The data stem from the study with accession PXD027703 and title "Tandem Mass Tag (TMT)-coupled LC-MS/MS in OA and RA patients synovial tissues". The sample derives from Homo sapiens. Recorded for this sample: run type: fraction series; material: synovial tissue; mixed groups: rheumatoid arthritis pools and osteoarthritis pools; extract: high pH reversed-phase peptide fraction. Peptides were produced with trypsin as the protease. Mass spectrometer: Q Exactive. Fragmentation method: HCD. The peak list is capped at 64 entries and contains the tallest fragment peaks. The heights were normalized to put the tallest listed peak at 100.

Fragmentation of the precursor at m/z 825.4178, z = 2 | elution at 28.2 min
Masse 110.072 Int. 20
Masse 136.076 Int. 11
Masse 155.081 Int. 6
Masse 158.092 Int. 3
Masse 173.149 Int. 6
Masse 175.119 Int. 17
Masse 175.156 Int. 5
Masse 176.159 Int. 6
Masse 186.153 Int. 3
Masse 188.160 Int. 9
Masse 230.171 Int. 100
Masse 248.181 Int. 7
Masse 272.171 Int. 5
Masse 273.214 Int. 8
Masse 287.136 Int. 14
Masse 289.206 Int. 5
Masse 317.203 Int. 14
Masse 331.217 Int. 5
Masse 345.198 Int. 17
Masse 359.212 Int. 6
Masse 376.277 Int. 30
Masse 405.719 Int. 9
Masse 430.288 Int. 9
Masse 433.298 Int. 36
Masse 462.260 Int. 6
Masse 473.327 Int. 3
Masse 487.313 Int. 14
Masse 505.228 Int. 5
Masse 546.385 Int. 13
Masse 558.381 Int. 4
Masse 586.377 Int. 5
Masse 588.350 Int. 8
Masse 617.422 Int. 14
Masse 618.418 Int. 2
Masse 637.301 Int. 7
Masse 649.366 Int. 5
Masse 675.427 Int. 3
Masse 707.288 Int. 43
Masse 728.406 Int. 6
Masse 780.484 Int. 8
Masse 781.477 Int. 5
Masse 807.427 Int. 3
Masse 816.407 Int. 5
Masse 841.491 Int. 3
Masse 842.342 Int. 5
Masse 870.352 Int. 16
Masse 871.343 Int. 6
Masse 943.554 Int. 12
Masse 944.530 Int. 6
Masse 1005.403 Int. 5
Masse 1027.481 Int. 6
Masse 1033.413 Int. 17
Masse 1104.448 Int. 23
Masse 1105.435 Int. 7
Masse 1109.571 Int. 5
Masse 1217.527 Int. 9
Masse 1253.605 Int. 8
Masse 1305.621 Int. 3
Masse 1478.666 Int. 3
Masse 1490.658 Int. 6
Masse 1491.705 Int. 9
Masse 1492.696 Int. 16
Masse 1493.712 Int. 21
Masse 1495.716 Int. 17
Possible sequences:
#1 (+229.16)-DC(+57.02)SDYYAIGK(+229.16) (99%)
Modified residues: a TMT 6/10/11-plex tag on the N-terminus, carbamidomethylation on C2 and a TMT 6/10/11-plex tag on K10
Chemical formula: C67[13C]8H114N14[15N]2O23S
Error: +2.3 ppm
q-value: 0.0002
Taxon: Homo sapiens
Precursor neutral mass: 1648.821 Da
Stretches of unproven order: S3-D4
Fragment matches:
tag ion: 230.171
b4: 707.288
y2: 433.298
y1: 376.277
b7: 1104.448
b6: 1033.413
b1: 345.198
b5: 870.352
y4: 617.422
a1: 317.203
y3: 546.385
y6: 943.554
immonium Y: 136.076
b8: 1217.527
y5: 780.484
precursor-H2O++: 816.407
b2: 505.228
y9: 1305.621